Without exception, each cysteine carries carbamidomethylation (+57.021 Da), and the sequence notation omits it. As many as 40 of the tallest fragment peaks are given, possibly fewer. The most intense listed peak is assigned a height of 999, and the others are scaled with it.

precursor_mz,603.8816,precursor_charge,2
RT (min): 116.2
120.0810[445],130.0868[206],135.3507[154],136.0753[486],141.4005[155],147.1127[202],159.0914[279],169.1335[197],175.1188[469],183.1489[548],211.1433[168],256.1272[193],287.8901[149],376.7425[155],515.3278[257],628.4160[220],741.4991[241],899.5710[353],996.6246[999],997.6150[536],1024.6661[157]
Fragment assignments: [(175.1188, "y1 +R"), (515.3278, "y5"), (628.4160, "y6 +I"), (741.4991, "y7 +I"), (899.5710, "y9 +GT"), (996.6246, "y10 +P"), (211.1433, "b2 +LP"), (183.1489, "a2"), (256.1272, "int. PGT")]
Sequence: LPPGTIIGAIVR
Confidence in the match: confident, 99%
Mods: none; Monoisotopic mass: 1205.7496 Da; Source protein: Trk system potassium uptake protein TrkA (trkA, B4F1L4); Position in protein: 404-415; Residues whose order the peaks leave open: L1-P2, G4-T5, G8-V11

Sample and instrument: The study covers Candida albicans and Proteus mirabilis HI4320. Recorded for this sample: strain: HI4320; medium: KBM cell culture medium; treatment: none (unconditioned medium); time: 5 h. Protein cleavage by trypsin. Which instrument? Q Exactive HF.